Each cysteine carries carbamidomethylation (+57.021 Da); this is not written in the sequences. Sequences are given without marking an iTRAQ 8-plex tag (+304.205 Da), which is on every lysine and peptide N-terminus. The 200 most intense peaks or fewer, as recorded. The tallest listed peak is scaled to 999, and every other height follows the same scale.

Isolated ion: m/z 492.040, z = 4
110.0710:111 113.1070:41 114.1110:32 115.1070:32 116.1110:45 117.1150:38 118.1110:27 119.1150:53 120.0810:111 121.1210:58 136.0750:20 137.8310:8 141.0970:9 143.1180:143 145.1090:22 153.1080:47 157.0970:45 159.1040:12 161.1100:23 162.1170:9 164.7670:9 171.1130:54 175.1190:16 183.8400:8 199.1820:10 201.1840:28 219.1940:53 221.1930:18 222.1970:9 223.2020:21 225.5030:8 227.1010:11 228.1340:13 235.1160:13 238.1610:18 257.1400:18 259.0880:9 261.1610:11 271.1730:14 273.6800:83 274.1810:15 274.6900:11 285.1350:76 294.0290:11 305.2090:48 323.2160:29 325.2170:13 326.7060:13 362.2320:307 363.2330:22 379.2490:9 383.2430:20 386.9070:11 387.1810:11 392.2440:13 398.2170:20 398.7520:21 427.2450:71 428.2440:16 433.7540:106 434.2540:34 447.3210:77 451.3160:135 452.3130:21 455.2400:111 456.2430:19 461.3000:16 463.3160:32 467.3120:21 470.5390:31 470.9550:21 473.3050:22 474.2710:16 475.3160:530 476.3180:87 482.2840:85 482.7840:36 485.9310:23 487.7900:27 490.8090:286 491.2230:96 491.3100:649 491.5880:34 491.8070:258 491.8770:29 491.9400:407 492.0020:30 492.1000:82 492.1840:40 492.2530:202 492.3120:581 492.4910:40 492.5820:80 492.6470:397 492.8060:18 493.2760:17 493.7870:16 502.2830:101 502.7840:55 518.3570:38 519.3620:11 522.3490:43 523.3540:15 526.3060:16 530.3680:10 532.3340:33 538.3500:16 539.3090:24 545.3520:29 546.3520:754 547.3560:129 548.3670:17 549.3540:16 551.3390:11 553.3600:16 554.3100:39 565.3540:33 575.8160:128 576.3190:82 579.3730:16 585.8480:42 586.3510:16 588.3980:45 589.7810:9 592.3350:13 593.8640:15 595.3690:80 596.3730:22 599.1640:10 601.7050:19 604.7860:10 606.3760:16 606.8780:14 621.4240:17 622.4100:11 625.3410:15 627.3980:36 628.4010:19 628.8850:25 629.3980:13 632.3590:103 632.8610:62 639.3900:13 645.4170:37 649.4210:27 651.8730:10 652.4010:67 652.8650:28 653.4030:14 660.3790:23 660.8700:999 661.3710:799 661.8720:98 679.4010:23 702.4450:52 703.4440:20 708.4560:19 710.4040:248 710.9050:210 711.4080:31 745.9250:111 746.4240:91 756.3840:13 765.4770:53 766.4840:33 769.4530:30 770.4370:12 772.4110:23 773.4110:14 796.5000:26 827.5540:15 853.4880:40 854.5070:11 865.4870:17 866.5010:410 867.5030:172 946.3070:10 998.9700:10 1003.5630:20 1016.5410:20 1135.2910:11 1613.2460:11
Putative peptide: GIAVGIFHPGFNK
ID confidence: 99%
Formula: C79[13C]14H145N23[15N]2O21; Bonds covered: 11 of 12; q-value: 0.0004; From protein: Short-chain dehydrogenase (PTTT1_LOCUS43901, A0A8J9SCX4); Location: 100-112; Neutral mass: 1964.131 Da; Order not shown by the fragments: G10-F11
Assignments:
Imm-H 110.07
tag reporter 113.11
tag reporter 114.11
tag reporter 115.11
tag reporter 116.11
tag reporter 117.12
tag reporter 118.11
tag reporter 119.12
tag reporter 121.12
internal AV-CO 143.12
internal VG 157.10
internal AV 171.11
internal AVG 228.13
internal HP 235.12
internal FH-CO 257.14
internal IF 261.16
internal FH 285.14
whole tag 305.21
b1 362.23
b1 isotope 363.23
internal IFH 398.22
y5++ 433.75
y5++ isotope 434.25
a2 447.32
y1 451.32
internal GIFH 455.24
internal GIFH isotope 456.24
b2 475.32
b2 isotope 476.32
parent-NH3++++ 487.79
y6++ 502.28
y6++ isotope 502.78
a3 518.36
a3 isotope 519.36
b3 546.35
b3 isotope 547.36
y2 565.35
y7++ 575.82
y7++ isotope 576.32
y8++ 632.36
y8++ isotope 632.86
b4 645.42
y9++ 660.87
y9++ isotope 661.37
y9++ 2nd isotope 661.87
b5 702.45
b5 isotope 703.44
y10++ 710.40
y10++ isotope 710.91
y10++ 2nd isotope 711.41
y11++ 745.93
y11++ isotope 746.42
y4 769.45
y5 866.50
y5 isotope 867.50
y6 1003.56

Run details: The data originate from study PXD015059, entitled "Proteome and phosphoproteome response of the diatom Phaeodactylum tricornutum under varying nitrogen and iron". Species: Phaeodactylum tricornutum. Sample conditions: material: cells. Cleavage enzyme: trypsin. The experiment used LTQ Orbitrap Velos as its mass spectrometer.